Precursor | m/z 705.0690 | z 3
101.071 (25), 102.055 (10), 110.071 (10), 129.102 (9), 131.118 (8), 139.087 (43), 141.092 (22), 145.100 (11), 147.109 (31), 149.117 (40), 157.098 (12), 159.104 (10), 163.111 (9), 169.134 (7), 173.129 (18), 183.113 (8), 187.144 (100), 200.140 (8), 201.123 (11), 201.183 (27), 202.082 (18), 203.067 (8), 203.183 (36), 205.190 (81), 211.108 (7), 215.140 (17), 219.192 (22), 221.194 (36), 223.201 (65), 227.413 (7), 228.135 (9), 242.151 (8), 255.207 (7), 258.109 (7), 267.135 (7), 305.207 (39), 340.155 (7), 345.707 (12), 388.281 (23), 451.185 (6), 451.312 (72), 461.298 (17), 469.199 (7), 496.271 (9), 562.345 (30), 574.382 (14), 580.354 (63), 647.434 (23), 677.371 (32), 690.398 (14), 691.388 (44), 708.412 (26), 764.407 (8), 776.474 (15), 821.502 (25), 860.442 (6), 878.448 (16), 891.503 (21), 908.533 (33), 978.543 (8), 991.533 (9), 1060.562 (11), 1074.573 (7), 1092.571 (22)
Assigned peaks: immonium Q 101.071, immonium E 102.055, a2+ 187.144, b2+ 215.140, tag ion 305.207, y3-H2O++ 345.707, y1+ 451.312, y2-H2O+ 562.345, y2+ 580.354, b3+ 647.434, int(K[+304.2054]ED) 677.371, y3-H2O+ 690.398, y3-NH3+ 691.388, y3+ 708.412, int(K[+304.2054]EDS) 764.407, b4+ 776.474, y4+ 821.502, b5+ 891.503, y5+ 908.533, b6+ 978.543, b7-H2O+ 1074.573, b7+ 1092.571
Best candidate: TIK[+304.2054]EDSNLSLQEK[+304.2054]
Conf.: 99%
Elemental formula: C77[13C]14H157N23[15N]2O31 | Precursor mass error: -1.7 ppm | Cleavages seen: 11 of 12 | Measured neutral mass: 2112.185 Da

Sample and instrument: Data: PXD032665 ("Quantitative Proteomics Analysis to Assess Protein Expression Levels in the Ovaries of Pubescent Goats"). Organism of origin: Capra hircus. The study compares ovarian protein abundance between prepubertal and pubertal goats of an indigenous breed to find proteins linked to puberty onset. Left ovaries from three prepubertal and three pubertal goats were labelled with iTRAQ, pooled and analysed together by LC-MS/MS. Experimental condition: strain: Anhui white goat; material: ovary; itraq mix: prepubertal and pubertal ovaries. The sample was digested using trypsin. Run on Q Exactive HF.